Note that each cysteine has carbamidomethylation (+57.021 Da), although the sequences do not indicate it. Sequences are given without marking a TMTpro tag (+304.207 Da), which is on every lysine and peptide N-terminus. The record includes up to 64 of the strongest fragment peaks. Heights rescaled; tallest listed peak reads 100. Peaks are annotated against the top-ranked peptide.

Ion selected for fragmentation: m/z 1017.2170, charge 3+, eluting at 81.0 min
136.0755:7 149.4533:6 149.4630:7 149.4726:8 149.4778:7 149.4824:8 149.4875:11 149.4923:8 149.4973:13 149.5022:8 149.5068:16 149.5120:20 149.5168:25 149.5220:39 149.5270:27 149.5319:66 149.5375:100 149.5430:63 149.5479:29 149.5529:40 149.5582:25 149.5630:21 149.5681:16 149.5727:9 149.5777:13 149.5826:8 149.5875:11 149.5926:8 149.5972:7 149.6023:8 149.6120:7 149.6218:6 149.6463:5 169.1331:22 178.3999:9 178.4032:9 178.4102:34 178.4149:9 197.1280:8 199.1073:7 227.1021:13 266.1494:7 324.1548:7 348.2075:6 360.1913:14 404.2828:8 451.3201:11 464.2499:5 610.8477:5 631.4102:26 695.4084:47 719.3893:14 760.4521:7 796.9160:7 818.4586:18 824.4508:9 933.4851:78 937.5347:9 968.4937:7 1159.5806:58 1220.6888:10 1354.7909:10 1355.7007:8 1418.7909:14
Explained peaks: b_6 933.4851 | b_8 1159.5806 | y_3 695.4084 | y_3-CH4SO 631.4102 | b_5 818.4586 | y_10 1418.7909 | b_4 719.3893 | PVY internal 360.1913 | y_1 451.3201 | y_10-CH4SO 1354.7909 | y_8 1220.6888 | y_4 824.4508 | y_5 937.5347 | b_1 404.2828 | b_10 1355.7007 | imm(Y) 136.0755 | PEP internal 324.1548 | y_4-CH4SO 760.4521 | y_3++ 348.2075 | y_8++ 610.8477
Top candidate: VEGEVDPEPVYIPTPSVIEPM(ox)K, probability 98%
Elemental formula: C126[13C]14H223N25[15N]4O43S; Calculated mass: 3048.6226 Da; Precursor error: +2.1 ppm; Intensity explained: 32%; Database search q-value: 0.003; Neutral mass: 3048.629 Da; Order not fixed by the main ion series: E2-E4, P7-E8, P9-V10, Y11-I12, P13-T14, P15-V17, P20-M21

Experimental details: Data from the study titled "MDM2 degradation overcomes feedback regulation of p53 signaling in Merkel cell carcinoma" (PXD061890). The sample originates from Homo sapiens. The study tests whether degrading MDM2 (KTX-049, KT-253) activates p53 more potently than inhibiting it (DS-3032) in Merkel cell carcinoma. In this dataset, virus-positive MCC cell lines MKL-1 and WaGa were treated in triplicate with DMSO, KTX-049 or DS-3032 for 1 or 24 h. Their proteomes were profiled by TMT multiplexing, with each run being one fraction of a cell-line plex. Digest: trypsin. Spectra were acquired by HCD fragmentation; the instrument was Orbitrap Fusion Lumos.